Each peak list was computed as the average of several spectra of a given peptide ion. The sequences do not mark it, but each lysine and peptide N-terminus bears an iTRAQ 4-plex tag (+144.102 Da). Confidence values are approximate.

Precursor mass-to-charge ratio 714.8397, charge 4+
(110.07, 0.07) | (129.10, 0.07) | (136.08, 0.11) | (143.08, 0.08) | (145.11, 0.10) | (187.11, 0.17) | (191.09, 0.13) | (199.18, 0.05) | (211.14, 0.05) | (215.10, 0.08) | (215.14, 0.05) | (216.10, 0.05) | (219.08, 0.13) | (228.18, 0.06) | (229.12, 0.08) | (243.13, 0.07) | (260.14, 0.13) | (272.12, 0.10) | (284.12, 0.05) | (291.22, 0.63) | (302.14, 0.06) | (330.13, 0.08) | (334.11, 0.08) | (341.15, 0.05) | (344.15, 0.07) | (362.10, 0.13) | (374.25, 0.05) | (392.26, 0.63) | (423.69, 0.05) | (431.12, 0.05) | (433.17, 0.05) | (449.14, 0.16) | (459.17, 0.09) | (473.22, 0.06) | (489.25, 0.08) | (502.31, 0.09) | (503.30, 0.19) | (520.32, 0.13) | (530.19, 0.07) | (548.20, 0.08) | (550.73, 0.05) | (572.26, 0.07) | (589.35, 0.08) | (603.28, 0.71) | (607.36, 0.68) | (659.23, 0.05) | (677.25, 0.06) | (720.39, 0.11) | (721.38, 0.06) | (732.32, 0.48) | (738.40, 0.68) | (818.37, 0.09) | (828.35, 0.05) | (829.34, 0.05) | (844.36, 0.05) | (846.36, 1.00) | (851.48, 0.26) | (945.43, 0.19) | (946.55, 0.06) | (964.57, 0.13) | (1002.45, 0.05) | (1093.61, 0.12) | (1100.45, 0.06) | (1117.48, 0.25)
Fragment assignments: {"y1 +K": 291.22, "y2 +T": 392.26, "y3 +Q": 520.32, "y4 +S": 607.36, "y5 +M": 738.40, "y6 +I": 851.48, "y7 +L": 964.57, "y8 +E": 1093.61, "b1 +D": 260.14, "b4 +LDD": 603.28, "b5 +E": 732.32, "b6 +N": 846.36, "b7 +V": 945.43, "b8 +G": 1002.45, "b9 +D": 1117.48, "y2-18": 374.25, "y3-18": 502.31, "y3-17": 503.30, "y4-18": 589.35, "y5-18": 720.39, "y7-18": 946.55, "b6-18": 828.35, "b6-17": 829.34, "b9-17": 1100.45, "a6": 818.37, "int VS": 187.11, "int SM-28": 191.09, "int DV": 215.10, "int EL-28": 215.14, "int SQ": 216.10, "int SM": 219.08, "int LD": 229.12, "int EL": 243.13, "int VGD": 272.12, "int DVS-18": 284.12, "int DVS": 302.14, "int DDV": 330.13, "int SMD": 334.11, "int LDD": 344.15, "int MDD": 362.10, "int DVSM": 433.17, "int SMDD": 449.14, "int DDVE": 459.17, "intact tag": 145.11, "y5-18 M+1": 721.38}
Candidate sequences:
  DLDDENVGDVSMDDVELIMSQTK	99%
Modified residues: only the fixed ones
Molecular formula: C112[13C]6H194N28[15N]2O47S2
Intensity explained: 88%
Bonds covered: 15 of 22
Order not fixed by the main ion series: L2-D4, V10-V15

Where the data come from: The sample comes from Plasmodium falciparum. Dissociation method: HCD.